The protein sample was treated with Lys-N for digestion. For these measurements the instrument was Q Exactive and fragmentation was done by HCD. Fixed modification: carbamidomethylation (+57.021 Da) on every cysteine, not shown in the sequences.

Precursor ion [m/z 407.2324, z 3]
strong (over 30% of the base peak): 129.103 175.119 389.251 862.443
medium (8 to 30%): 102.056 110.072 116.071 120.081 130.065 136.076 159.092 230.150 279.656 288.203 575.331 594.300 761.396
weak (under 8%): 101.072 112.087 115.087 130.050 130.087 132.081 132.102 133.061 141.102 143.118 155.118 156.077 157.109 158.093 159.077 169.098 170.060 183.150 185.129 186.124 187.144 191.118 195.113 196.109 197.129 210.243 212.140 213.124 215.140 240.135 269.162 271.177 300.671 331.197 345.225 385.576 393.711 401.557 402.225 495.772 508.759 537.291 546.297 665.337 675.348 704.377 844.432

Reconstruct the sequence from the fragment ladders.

The precursor ion (m/z 407.2324, charge 3+) has a neutral mass of 1218.675 Da.

With water plus a proton (19.018) as the starting point, the y ladder from the C-terminus reads:
y1 175.119: +156.101 = R
y2 288.203: +113.084 = L/I
y3 389.251: +101.048 = T
y4 575.331: +186.080 = W
y5 704.377: +129.046 = E
y6 761.396: +57.019 = G
y7 862.443: +101.047 = T
Remaining mass between the last y ion and MH+: 357.24 = a gap of unknown composition

So far the sequence reads [357.24 Da]TGEWTLR, with masses in place of the unread parts. Any L could be I.

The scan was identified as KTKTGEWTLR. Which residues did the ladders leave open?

The gap of 357.24 is KTK, calculated 357.238.
Total: 1218.672 Da calculated, 1218.675 Da from the precursor.

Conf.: 0.99
Ion assignments: 102.056 (immonium E); 112.087 (immonium R-NH3); 157.109 (y1-H2O); 158.093 (y1-NH3); 159.077 (int. TG); 159.092 (immonium W); 175.119 (y1); 186.124 (y3-H2O 2+); 187.144 (int. TL-CO); 197.129 (int. TL-H2O); 212.140 (b2-H2O); 213.124 (b2-NH3); 215.140 (int. TL); 230.150 (b2); 271.177 (y2-NH3); 279.656 (y4-NH3 2+); 288.203 (y2); 331.197 (int. TKT); 389.251 (y3); 401.557 (precursor-NH3 3+); 495.772 (y8 2+); 537.291 (y9-H2O 2+); 546.297 (y9 2+); 575.331 (y4); 704.377 (y5); 761.396 (y6); 844.432 (y7-H2O); 862.443 (y7)